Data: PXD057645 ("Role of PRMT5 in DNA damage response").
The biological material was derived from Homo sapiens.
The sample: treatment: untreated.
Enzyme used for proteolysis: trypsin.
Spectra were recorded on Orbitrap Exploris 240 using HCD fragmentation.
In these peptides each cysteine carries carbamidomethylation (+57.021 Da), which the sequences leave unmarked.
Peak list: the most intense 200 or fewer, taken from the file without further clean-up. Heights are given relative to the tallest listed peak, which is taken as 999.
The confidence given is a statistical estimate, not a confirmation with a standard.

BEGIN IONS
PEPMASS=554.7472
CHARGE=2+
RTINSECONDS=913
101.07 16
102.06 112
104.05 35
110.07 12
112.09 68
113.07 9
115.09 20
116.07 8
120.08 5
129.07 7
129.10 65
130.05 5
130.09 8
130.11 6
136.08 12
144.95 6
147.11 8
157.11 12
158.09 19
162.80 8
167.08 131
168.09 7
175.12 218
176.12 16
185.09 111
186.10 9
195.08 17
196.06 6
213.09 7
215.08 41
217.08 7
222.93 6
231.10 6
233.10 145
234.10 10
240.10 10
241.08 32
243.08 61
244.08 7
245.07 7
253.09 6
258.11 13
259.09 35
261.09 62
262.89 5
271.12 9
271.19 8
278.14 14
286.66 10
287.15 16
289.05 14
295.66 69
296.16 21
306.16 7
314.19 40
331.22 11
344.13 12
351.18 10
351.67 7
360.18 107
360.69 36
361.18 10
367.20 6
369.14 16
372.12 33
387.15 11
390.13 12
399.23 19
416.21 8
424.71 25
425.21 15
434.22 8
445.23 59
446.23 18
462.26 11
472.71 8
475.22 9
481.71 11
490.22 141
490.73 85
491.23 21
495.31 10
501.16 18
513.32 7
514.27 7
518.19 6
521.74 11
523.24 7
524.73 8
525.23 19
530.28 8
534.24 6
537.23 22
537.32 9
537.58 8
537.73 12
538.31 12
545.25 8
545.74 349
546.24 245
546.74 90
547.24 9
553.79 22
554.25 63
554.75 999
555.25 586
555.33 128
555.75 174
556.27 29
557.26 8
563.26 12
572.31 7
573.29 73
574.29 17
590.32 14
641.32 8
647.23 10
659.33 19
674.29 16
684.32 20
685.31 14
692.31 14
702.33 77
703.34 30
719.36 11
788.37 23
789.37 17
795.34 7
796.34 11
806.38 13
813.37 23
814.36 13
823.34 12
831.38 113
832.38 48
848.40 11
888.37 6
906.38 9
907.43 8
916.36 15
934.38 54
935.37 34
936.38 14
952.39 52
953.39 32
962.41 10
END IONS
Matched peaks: 175.12 y1, 331.22 y2, 462.26 y3, 590.32 y4, 295.66 y4²⁺, 719.36 y5, 360.18 y5²⁺, 848.40 y6, 424.71 y6²⁺, 490.22 y7²⁺, 261.09 b2, 390.13 b3, 647.23 b5, 934.38 b7, 157.11 y1-H2O, 158.09 y1-NH3, 314.19 y2-NH3, 445.23 y3-NH3, 573.29 y4-NH3, 287.15 y4-NH3²⁺, 702.33 y5-NH3, 351.18 y5-H2O²⁺, 351.67 y5-NH3²⁺, 831.38 y6-NH3, 962.41 y7-NH3, 481.71 y7-NH3²⁺, 243.08 b2-H2O, 372.12 b3-H2O, 501.16 b4-H2O, 916.36 b7-H2O, 102.06 a1, 233.10 a2, 906.38 a7, 545.74 p-H2O²⁺, 554.75 p²⁺, 231.10 EE-CO internal, 240.10 EQ-H2O internal, 241.08 EE-H2O internal, 258.11 EQ internal, 259.09 EE internal, 369.14 EEQ-H2O internal, 387.15 EEQ internal, 416.21 QMR internal, 518.19 MEEQ internal, 545.25 EQMR internal, 101.07 imm(Q), 104.05 imm(M), 112.09 imm(R-NH3), 176.12 y1 13C, 234.10 a2 13C, 244.08 b2-H2O 13C, 296.16 y4²⁺ 13C, 360.69 y5²⁺ 13C, 425.21 y6²⁺ 13C, 446.23 y3-NH3 13C, 490.73 y7²⁺ 13C, 491.23 y7²⁺ 13C2, 546.24 p-H2O²⁺ 13C, 546.74 p-H2O²⁺ 13C2, 547.24 p-H2O²⁺ 13C3, 555.25 p²⁺ 13C, 555.75 p²⁺ 13C2, 574.29 y4-NH3 13C, 703.34 y5-NH3 13C, 832.38 y6-NH3 13C, 935.37 b7 13C, 936.38 b7 13C2
Ranked matches: {"EMEEQMRR": 0.99}
Mods: none
Elemental formula: C42H73N15O16S2
Species: Homo sapiens
Measured neutral mass: 1107.480 Da
Residues the ladder does not order: none